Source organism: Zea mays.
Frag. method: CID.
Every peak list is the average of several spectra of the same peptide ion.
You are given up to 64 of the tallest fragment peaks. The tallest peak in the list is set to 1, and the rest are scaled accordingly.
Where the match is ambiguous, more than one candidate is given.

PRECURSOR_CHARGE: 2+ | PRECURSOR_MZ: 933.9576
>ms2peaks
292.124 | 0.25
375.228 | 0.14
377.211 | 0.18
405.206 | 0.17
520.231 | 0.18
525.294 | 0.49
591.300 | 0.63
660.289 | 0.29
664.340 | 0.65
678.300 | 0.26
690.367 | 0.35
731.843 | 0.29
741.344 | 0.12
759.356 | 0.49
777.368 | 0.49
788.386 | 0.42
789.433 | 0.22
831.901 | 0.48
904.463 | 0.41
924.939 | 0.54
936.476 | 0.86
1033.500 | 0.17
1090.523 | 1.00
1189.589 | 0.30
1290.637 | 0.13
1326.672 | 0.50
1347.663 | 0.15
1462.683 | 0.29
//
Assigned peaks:
- 375.228: y3+
- 591.300: y5+
- 690.367: y6+
- 789.433: y7+
- 904.463: y8+
- 1033.500: y9+
- 1090.523: y10+
- 1189.589: y11+
- 1290.637: y12+
- 1347.663: y13+
- 1462.683: y14+
- 731.843: y14++
- 788.386: y15++
- 831.901: y16++
- 292.124: b3+
- 405.206: b4+
- 520.231: b5+
- 678.300: b7+
- 777.368: b8+
- 660.289: b7-H2O+
- 759.356: b8-H2O+
- 377.211: a4+
- 924.939: precursor-H2O++
Assignment: GFSIN[Deamidated]GTVGEDVVSELSR
Reliability: near certain
Mods: deamidation on N5
Elemental formula: C79H127N21O31
Monoisotopic mass: 1865.9007 Da
Order not fixed by the main ion series: G1-F2, S14-E15, L16-R18